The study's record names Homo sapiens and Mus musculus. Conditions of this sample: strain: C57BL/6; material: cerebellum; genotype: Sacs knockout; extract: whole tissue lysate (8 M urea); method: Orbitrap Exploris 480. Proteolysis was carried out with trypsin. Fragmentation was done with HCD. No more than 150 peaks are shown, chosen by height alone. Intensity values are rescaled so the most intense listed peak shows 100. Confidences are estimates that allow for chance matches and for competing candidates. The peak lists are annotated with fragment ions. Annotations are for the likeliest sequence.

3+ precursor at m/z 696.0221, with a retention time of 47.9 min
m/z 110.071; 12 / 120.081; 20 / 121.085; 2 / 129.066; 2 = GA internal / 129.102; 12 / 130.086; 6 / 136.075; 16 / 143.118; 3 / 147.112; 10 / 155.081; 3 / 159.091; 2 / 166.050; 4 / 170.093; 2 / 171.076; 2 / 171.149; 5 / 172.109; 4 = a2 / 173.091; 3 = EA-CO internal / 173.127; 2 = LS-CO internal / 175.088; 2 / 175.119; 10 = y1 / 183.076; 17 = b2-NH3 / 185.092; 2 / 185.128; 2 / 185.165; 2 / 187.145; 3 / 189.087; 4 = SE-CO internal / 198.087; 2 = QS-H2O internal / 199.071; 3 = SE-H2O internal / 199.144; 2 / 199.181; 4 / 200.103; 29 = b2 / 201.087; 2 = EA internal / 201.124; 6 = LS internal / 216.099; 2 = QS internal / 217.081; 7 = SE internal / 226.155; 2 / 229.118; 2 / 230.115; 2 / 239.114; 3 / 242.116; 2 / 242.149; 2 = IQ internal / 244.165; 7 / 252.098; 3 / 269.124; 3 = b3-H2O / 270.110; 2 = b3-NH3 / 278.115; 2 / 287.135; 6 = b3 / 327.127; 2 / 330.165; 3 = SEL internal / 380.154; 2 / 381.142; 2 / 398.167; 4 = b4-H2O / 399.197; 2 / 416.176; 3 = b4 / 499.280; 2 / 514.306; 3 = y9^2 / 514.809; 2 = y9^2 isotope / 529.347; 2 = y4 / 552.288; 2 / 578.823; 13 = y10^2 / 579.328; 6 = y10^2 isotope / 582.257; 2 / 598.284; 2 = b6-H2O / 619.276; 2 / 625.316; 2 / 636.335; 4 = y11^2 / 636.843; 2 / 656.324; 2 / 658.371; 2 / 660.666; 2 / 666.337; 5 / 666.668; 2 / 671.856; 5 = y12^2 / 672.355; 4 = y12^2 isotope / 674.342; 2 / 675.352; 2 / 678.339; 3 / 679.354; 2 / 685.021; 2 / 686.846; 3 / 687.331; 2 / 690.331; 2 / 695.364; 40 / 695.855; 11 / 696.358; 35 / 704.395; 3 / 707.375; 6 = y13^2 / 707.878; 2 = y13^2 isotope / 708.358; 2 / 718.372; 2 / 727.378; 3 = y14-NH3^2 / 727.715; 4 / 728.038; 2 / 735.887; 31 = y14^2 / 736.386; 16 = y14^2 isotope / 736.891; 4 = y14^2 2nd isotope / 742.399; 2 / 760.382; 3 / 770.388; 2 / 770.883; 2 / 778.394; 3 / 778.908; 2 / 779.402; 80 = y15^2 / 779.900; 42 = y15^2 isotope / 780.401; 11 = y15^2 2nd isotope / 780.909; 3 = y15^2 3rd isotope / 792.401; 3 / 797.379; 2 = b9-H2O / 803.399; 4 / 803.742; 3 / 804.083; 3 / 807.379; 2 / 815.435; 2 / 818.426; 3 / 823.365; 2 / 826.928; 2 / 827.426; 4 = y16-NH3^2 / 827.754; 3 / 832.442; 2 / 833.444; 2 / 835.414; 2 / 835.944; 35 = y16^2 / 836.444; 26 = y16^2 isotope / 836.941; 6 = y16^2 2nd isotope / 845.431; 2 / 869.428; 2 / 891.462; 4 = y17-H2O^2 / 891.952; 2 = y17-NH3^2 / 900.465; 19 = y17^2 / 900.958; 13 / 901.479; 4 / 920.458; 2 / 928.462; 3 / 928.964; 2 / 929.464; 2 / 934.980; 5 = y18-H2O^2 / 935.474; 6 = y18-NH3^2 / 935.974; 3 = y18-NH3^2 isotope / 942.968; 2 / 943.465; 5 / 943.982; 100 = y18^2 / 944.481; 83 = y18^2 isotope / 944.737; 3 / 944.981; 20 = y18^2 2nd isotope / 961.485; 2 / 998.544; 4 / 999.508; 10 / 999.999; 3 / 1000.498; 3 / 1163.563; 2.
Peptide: AQSELSGAADEAARAEIQIR
Est. probability: 99%
Competing matches: none found
Formula: C85H144N28O33 | Theoretical neutral mass: 2085.0451 Da | Precursor mass error: -0.3 ppm | Backbone bonds with an ion: 12 of 19 | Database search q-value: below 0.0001 | Organism: Mus musculus | Neutral mass: 2085.044 Da